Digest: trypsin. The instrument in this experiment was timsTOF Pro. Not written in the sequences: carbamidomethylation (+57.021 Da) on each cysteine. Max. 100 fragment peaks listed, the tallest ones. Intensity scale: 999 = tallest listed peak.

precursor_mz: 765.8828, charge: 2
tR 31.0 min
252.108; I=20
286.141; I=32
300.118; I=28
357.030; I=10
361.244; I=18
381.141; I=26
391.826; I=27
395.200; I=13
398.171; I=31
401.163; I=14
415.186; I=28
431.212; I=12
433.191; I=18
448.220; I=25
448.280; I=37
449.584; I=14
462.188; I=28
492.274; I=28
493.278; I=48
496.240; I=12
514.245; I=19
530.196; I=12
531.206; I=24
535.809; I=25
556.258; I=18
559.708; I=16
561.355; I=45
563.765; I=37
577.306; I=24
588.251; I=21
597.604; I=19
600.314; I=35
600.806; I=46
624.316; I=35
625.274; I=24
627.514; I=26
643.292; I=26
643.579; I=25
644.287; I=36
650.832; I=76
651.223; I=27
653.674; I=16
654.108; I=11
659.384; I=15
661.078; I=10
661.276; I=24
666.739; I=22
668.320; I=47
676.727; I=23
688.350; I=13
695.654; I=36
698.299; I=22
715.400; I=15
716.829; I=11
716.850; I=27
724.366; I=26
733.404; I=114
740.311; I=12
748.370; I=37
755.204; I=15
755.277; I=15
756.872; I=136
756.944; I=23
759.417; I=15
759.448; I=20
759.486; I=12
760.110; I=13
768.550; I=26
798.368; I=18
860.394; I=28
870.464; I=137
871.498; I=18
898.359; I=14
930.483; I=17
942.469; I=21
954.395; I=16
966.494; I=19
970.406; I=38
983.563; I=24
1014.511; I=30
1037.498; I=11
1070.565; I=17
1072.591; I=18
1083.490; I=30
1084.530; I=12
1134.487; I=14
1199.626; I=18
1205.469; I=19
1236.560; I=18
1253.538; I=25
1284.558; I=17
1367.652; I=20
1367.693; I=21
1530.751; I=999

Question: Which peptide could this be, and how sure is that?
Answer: ETTESLHGDISTLK (99%)

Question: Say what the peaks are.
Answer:
- 361.244: y3
- 448.280: y4
- 561.355: y5
- 733.404: y7
- 870.464: y8
- 983.563: y9
- 492.274: y9^2
- 1070.565: y10
- 1199.626: y11
- 600.314: y11^2
- 650.832: y12^2
- 798.368: b7
- 970.406: b9
- 1083.490: b10
- 715.400: y7-H2O
- 643.292: b6-H2O
- 756.872: parent-H2O^2
- 1530.751: parent
- 286.141: internal GDI
- 395.200: internal SLHG
- 431.212: internal TESL

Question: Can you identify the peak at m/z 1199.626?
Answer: Ion: y11. m/z: 1199.626. Corresponds to the last 11 residues (ESLHGDISTLK), charge 1+.